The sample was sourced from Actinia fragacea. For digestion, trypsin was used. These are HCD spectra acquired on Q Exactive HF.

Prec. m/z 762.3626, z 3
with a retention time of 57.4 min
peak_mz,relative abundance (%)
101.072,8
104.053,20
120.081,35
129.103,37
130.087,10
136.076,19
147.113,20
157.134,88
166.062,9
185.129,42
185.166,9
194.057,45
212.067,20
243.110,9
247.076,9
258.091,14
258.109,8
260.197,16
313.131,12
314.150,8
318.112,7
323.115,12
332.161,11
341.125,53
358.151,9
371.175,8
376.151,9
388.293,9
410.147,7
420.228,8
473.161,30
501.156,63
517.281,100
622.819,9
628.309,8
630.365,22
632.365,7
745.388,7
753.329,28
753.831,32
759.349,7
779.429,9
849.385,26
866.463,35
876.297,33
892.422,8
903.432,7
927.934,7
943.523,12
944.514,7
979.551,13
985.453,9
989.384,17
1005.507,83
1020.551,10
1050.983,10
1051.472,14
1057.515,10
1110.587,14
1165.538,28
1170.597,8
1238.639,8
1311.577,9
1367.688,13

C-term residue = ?
K, lysine.

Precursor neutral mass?
2284.066 Da, from (m/z − 1.00728) × 3.

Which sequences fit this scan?
1. AIMDAGC(+57.02)AQEQMISFEDLKK (confidence 0.98)

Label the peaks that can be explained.
101.072 -> immonium Q, 104.053 -> immonium M, 120.081 -> immonium F, 129.103 -> y1-H2O, 130.087 -> y1-NH3, 147.113 -> y1, 157.134 -> a2, 185.129 -> b2, 318.112 -> MDA internal, 388.293 -> y3, 632.365 -> y5, 779.429 -> y6, 866.463 -> y7, 892.422 -> y15^2, 927.934 -> y16^2, 979.551 -> y8, 985.453 -> y17^2, 1050.983 -> y18^2, 1110.587 -> y9, 1238.639 -> y10, 1367.688 -> y11

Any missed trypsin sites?
Total missed: 1 (after K19).

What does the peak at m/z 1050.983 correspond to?
The annotation at m/z 1050.983 is y18^2, which stands for the last 18 residues (MDAGCAQEQMISFEDLKK), charge 2+.

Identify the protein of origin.
Calcineurin B homologous protein 1-like (LOC116302705, A0A6P8IMA2, Actinia tenebrosa), residues 125 to 144.